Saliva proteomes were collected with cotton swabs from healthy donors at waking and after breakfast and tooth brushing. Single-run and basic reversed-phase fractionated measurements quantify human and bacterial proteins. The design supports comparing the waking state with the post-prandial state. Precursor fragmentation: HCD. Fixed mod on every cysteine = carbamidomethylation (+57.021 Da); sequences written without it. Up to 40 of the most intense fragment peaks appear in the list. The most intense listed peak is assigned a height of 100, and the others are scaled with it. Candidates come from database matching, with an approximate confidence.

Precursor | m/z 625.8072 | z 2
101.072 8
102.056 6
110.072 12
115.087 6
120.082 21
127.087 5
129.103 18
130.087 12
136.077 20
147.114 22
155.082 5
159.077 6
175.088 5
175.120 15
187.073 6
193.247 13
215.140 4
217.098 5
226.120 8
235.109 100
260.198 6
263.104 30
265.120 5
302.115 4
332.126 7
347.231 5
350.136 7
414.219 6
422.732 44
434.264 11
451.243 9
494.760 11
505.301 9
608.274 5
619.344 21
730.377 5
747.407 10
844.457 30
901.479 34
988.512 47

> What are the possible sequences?
DFSGPQNASSLK (confidence 99%)

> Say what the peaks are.
235.109 = a2, 988.512 = y10, 422.732 = y8(2+), 901.479 = y9, 844.457 = y8, 263.104 = b2, 147.114 = y1, 120.082 = immonium F, 619.344 = y6, 129.103 = y1-H2O, 130.087 = y1-NH3, 494.760 = y10(2+), 434.264 = y4, 747.407 = y7, 505.301 = y5, 451.243 = y9(2+), 226.120 = PQ internal, 101.072 = immonium Q, 332.126 = b3-H2O, 350.136 = b3, 260.198 = y2, 414.219 = y8-NH3(2+), 159.077 = AS internal, 155.082 = GP internal, 347.231 = y3, 127.087 = GP-CO internal, 730.377 = y7-NH3